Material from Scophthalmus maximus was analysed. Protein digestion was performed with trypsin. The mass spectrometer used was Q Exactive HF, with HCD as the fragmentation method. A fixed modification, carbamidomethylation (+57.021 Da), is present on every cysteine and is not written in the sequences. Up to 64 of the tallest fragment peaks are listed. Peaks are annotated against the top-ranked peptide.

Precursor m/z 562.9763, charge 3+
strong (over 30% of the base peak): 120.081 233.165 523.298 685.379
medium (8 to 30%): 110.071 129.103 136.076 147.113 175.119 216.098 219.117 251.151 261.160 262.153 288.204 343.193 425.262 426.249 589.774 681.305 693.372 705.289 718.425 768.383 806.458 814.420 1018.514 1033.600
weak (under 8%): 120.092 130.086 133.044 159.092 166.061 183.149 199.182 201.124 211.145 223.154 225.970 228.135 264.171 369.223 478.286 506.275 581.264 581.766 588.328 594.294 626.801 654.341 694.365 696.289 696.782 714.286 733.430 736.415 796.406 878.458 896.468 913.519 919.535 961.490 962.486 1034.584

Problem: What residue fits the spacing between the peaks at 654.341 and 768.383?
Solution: Taking the difference yields 114.042, in agreement with asparagine (N), residue mass 114.043.

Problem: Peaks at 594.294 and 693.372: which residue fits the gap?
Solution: It works out to 99.078, which fits valine (V) (residue mass 99.068).

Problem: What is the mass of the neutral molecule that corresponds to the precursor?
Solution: 1685.907 Da, which is the difference m/z − 1.00728 multiplied by 3.

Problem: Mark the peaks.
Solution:
imm H	110.071
y1	175.119
b2	216.098
y5^2+	262.153
y3	369.223
y4	426.249
y5-NH3	506.275
y5	523.298
b6	594.294
y6	654.341
b7	693.372
y14^2+	736.415
y7	768.383
b8	806.458
b9	919.535

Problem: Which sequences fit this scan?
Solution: SQGAHLVLLNMPGPPR
Est. probability: 99%

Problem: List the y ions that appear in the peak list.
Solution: y1, y3, y4, y5, y6, y7 and y14.

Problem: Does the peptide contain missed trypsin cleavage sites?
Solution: Missed cleavages: none.